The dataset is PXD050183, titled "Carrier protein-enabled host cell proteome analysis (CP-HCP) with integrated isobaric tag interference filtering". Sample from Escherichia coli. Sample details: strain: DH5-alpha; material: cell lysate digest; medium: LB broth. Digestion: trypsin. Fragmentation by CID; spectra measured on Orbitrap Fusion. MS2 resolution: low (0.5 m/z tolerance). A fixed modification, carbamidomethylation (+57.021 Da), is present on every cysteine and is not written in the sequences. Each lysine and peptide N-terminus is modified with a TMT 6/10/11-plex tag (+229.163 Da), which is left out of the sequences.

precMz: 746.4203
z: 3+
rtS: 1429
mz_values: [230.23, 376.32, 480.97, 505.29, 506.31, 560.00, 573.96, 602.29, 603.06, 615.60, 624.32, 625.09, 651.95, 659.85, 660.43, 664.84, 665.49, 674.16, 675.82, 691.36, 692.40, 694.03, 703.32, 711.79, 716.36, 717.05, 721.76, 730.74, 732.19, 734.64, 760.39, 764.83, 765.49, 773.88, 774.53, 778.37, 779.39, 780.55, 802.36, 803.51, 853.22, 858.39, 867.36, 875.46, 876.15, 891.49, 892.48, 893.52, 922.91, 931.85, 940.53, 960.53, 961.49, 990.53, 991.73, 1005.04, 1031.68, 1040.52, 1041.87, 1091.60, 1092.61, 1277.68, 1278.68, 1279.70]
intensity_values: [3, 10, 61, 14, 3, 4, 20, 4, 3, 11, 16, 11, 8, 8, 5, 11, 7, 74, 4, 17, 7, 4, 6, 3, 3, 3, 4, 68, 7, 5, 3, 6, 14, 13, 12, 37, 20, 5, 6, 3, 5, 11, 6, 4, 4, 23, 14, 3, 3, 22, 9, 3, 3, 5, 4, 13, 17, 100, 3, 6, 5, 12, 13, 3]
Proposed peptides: {"EEKDGETVISWEK": "99%"}
Elemental formula: C91[13C]12H164N19[15N]3O32 | Monoisotopic mass: 2236.2196 Da | Precursor error: +8.7 ppm | Matched intensity: 57% | Cleavages seen: 9 of 12 | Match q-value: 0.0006 | Protein match: Chaperone protein HtpG (htpG, P0A6Z5) | Species: Escherichia coli | Residues whose order the peaks leave open: E1-E2, K3-D4, G5-E6
Identified fragments:
376.32: y1 +K
505.29: y2 +E
691.36: y3 +W
778.37: y4 +S
891.49: y5 +I
990.53: y6 +V
1091.60: y7 +T
1277.68: y9 +GE
875.46: y11^2+ +KD
960.53: b4
480.97: b4^2+
573.96: b6^2+ +GE
624.32: b7^2+ +T
674.16: b8^2+ +V
730.74: b9^2+ +I
773.88: b10^2+ +S
760.39: y4-H2O
664.84: b8-H2O^2+
858.39: b11-NH3^2+ or b11-H2O^2+
506.31: y2 13C
692.40: y3 13C
779.39: y4 13C
892.48: y5 13C
991.73: y6 13C
1092.61: y7 13C